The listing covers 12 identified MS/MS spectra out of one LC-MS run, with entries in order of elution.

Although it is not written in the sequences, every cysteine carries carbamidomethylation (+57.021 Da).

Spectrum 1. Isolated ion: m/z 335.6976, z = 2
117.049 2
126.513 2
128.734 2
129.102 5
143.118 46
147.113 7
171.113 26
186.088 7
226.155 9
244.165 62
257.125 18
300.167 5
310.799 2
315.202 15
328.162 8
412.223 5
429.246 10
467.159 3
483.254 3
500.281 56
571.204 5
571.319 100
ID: VAANAPK (confidence 99%)
Marked peaks:
mz,ion
147.11,y1
244.17,y2
315.20,y3
429.25,y4
500.28,y5
571.32,y6
171.11,b2
129.10,y1-H2O
226.16,y2-H2O
483.25,y5-NH3
143.12,a2
186.09,AN internal
257.13,AAN internal
328.16,AANA internal

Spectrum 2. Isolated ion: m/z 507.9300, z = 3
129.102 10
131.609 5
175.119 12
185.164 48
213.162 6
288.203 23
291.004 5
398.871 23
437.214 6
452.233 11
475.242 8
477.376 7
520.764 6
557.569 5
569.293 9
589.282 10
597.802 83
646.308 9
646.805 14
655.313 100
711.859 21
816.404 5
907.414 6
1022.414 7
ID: VIDGPHSGREGEIR (confidence 99%)
Marked peaks:
mz,ion
175.12,y1
288.20,y2
452.23,y8++
520.76,y9++
569.29,y10++
597.80,y11++
398.87,y11+++
655.31,y12++
437.21,y12+++
711.86,y13++
213.16,b2
589.28,y11-NH3++
646.31,y12-H2O++
646.81,y12-NH3++
185.16,a2

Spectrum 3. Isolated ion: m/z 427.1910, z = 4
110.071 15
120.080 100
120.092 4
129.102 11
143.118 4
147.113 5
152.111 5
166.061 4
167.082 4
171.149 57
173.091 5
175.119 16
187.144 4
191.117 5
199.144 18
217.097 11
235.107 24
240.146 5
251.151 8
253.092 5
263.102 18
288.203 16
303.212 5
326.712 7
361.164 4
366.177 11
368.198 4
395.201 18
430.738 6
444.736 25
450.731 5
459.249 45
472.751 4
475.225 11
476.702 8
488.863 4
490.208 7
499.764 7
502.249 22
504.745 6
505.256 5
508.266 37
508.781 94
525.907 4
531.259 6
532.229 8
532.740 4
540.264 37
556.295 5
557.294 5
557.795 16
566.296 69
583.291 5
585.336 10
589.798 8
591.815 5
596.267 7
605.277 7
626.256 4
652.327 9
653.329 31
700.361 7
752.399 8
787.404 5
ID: LHDMEMERDMDRK (confidence 90%)
Marked peaks:
mz,ion
147.11,y1
303.21,y2
152.11,y2++
475.23,y7++
605.28,y9++
251.15,b2
366.18,b3
626.26,b5
129.10,y1-H2O
532.23,y8-NH3++
596.27,y9-H2O++
110.07,imm(H)

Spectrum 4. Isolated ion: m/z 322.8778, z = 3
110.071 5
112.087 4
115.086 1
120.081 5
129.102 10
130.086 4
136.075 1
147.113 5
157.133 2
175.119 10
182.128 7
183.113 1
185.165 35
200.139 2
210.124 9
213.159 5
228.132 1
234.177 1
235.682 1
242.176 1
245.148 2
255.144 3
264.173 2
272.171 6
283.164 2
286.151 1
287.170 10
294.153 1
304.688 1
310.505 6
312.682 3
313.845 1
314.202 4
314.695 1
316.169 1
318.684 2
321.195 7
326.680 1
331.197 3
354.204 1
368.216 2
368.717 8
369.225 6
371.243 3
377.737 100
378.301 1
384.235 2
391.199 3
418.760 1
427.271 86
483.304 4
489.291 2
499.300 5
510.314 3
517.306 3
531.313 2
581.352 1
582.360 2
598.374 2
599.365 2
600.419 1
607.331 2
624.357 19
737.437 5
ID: LVINRVPR (confidence 99%)
Marked peaks:
mz,ion
175.12,y1
272.17,y2
371.24,y3
264.17,y4++
321.20,y5++
377.74,y6++
427.27,y7++
213.16,b2
255.14,y2-NH3
510.31,y4-NH3
624.36,y5-NH3
312.68,y5-NH3++
737.44,y6-NH3
369.23,y6-NH3++
418.76,y7-NH3++
185.17,a2
200.14,IN-CO internal
228.13,IN internal
384.24,INR internal
483.30,VINR internal
112.09,imm(R-NH3)

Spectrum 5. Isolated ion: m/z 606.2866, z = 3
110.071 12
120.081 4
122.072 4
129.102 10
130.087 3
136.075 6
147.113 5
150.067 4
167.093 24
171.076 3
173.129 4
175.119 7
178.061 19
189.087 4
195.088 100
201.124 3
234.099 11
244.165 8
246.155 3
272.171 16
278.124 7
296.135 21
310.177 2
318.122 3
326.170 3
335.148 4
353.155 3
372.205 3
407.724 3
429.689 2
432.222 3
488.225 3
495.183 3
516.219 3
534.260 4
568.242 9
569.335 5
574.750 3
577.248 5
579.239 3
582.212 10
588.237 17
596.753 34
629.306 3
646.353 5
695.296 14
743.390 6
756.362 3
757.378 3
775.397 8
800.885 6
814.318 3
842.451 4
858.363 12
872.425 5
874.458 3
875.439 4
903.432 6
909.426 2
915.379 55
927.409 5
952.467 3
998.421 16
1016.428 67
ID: ESPCRDSLESSPVEPK (confidence 90%)
Marked peaks:
mz,ion
147.11,y1
244.17,y2
569.34,y5
743.39,y7
372.21,y7++
872.43,y8
800.89,y14++
534.26,y14+++
129.10,y1-H2O
130.09,y1-NH3
814.32,b7-H2O
927.41,b8-H2O
189.09,a2

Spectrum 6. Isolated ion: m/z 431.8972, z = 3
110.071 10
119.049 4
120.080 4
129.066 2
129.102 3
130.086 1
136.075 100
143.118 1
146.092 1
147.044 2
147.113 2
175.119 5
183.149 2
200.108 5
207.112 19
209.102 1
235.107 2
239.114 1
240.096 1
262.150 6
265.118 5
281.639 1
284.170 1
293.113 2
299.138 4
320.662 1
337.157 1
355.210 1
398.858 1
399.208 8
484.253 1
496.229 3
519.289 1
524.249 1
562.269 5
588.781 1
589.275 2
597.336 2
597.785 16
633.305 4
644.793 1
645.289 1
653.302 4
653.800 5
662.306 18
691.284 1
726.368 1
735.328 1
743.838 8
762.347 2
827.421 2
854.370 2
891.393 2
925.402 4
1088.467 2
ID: QQPLTELEAHK (confidence 90%)
Marked peaks:
mz,ion
147.11,y1
284.17,y2
355.21,y3
484.25,y4
597.34,y5
726.37,y6
827.42,y7
519.29,y9++
129.10,y1-H2O
130.09,y1-NH3
239.11,b2-H2O
240.10,b2-NH3
337.16,b3-NH3
110.07,imm(H)
Another precursor seems to contribute: AYYEFREEAYHSR, charge 4, m/z 430.95; its peaks: y1 175.12, b2 235.11, y2 262.15, y3 399.21, y4 562.27, y5 633.31, y6 762.35, y7 891.39, b8 1088.47

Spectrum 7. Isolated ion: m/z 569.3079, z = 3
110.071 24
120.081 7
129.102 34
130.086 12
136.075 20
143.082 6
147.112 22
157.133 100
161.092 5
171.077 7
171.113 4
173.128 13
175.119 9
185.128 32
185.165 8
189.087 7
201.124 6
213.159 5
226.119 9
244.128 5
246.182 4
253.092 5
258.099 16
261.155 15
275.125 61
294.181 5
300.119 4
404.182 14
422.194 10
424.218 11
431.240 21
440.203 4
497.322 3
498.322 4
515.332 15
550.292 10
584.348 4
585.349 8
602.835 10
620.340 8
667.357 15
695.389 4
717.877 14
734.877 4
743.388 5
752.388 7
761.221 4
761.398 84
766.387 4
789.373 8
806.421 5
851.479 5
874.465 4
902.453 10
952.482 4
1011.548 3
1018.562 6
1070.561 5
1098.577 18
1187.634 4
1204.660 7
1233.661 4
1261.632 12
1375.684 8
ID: ALSTESVERLPVYNK (confidence 98%)
Marked peaks:
mz,ion
147.11,y1
261.16,y2
424.22,y3
620.34,y5
1018.56,y8
1204.66,y10
602.84,y10++
667.36,y11++
717.88,y12++
761.40,y13++
185.13,b2
129.10,y1-H2O
130.09,y1-NH3
244.13,y2-NH3
1187.63,y10-NH3
752.39,y13-H2O++
157.13,a2
161.09,ST-CO internal
171.08,ST-H2O internal
173.13,LS-CO internal
189.09,ST internal
201.12,LS internal
136.08,imm(Y)

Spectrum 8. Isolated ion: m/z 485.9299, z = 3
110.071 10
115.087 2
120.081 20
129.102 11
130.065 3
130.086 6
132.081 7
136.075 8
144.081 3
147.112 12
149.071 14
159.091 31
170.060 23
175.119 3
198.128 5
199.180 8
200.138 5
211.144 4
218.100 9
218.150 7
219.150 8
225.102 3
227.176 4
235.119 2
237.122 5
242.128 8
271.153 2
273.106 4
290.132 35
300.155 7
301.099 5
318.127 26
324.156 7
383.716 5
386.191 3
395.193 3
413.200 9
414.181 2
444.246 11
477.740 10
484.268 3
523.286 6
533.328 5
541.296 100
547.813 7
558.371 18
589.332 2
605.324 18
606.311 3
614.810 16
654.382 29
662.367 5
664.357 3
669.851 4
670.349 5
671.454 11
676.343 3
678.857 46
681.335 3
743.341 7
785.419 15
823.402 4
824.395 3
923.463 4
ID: VFDRYLEVMRK (confidence 99%)
Marked peaks:
mz,ion
147.11,y1
533.33,y4
662.37,y5
547.81,y8++
605.32,y9++
678.86,y10++
681.34,b5
923.46,b7
129.10,y1-H2O
130.09,y1-NH3
669.85,y10-H2O++
670.35,y10-NH3++
219.15,a2
120.08,imm(F)
136.08,imm(Y)
Another precursor seems to contribute: WMIPPEAK, charge 2, m/z 486.25; its peaks: y2 218.15, b2 318.13, y4 444.25, y5 541.30, y6 654.38, y7 785.42

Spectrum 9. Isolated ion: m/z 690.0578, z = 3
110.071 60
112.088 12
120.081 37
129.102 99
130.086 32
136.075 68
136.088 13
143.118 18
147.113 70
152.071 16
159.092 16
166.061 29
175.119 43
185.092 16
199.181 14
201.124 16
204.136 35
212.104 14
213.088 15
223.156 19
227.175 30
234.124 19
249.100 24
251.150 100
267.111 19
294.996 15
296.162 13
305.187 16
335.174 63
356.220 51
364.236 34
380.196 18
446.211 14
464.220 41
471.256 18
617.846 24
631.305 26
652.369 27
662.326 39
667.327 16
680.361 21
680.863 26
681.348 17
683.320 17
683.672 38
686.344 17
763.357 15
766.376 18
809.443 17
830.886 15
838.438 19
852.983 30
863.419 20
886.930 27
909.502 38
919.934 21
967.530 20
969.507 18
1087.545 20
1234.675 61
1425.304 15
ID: LHLSGVNLPGIHQQGIVSAK (confidence 90%)
Marked peaks:
mz,ion
147.11,y1
305.19,y3
967.53,y9
1234.68,y12
617.85,y12++
809.44,y16++
852.98,y17++
909.50,y18++
652.37,y19+++
251.15,b2
364.24,b3
129.10,y1-H2O
130.09,y1-NH3
201.12,y2-NH3
223.16,a2
110.07,imm(H)

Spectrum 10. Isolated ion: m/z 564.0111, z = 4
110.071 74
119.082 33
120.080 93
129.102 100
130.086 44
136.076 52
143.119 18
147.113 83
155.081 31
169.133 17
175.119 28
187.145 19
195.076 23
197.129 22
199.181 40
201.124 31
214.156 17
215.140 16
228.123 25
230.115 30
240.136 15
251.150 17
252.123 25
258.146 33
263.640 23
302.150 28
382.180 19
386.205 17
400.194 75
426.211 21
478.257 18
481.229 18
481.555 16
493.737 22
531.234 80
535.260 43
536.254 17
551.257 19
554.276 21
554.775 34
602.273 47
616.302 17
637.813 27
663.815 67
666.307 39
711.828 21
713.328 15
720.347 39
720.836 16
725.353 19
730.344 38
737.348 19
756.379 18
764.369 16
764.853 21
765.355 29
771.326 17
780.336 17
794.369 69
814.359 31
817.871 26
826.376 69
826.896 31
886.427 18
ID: ERNMAPDLRQDFNMMEQK (confidence 99%)
Marked peaks:
mz,ion
147.11,y1
535.26,y4
780.34,y6
720.35,y11++
826.38,y13++
551.26,y13+++
400.19,b3
531.23,b4
602.27,b5
814.36,b7
663.82,b11++
737.35,b12++
794.37,b13++
129.10,y1-H2O
130.09,y1-NH3
258.15,y2-NH3
386.21,y3-H2O
711.83,y11-NH3++
817.87,y13-NH3++
382.18,b3-H2O
725.35,PDLRQD internal
120.08,imm(F)

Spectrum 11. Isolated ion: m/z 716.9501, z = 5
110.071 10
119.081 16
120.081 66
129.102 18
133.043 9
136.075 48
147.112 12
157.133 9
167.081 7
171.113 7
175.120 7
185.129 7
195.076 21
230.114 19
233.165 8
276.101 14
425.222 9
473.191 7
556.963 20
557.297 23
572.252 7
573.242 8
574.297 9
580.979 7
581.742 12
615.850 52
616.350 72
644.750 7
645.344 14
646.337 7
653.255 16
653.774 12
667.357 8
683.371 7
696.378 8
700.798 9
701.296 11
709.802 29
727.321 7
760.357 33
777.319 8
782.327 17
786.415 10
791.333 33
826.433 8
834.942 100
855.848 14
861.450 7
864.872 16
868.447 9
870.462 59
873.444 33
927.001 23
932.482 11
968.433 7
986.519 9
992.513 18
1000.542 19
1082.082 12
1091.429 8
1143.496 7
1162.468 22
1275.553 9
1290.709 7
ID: QM(+15.99)PDNRVQCCLYFIAPSGHGLKPLDIEFMK (confidence 90%)
Marked peaks:
mz,ion
147.11,y1
425.22,y3
992.51,y8
1290.71,y11
786.42,y14++
834.94,y15++
556.96,y15+++
870.46,y16++
927.00,y17++
1000.54,y18++
276.10,b2
573.24,b9++
653.26,b10++
709.80,b11++
791.33,b12++
864.87,b13++
129.10,y1-H2O
826.43,y15-NH3++
861.45,y16-H2O++
968.43,b8-NH3
644.75,b10-NH3++
700.80,b11-H2O++
701.30,b11-NH3++
782.33,b12-H2O++
157.13,IA-CO internal
171.11,GL internal
185.13,IA internal
110.07,imm(H)
120.08,imm(F)
133.04,imm(C(cam))
136.08,imm(Y)
557.30,y15+++ isotope

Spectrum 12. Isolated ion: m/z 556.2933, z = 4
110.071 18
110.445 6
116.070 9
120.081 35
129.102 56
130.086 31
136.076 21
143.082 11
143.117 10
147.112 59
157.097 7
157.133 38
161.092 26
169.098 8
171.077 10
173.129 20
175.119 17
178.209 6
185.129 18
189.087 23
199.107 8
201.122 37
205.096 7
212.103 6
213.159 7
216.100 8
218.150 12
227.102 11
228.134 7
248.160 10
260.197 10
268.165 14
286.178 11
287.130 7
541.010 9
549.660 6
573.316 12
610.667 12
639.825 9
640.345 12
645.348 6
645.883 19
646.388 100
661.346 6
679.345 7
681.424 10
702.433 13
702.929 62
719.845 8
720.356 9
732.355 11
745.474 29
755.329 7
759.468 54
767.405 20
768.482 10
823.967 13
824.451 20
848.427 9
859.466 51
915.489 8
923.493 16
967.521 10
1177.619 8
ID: TSTSQAIFRLQSGICHLFR (confidence 90%)
Marked peaks:
mz,ion
175.12,y1
732.36,y5
767.41,y12++
823.97,y13++
859.47,y14++
573.32,y14+++
923.49,y15++
189.09,b2
171.08,b2-H2O
161.09,a2
110.07,imm(H)
120.08,imm(F)

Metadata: The study's record names Homo sapiens and Mus musculus. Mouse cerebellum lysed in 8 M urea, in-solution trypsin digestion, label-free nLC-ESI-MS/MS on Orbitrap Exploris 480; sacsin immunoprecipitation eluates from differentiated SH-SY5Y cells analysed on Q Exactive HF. The sample: strain: C57BL/6; material: cerebellum; genotype: wild type; extract: whole tissue lysate (8 M urea); method: Orbitrap Exploris 480. Peptides were generated by digestion with trypsin. Fragmentation technique: HCD.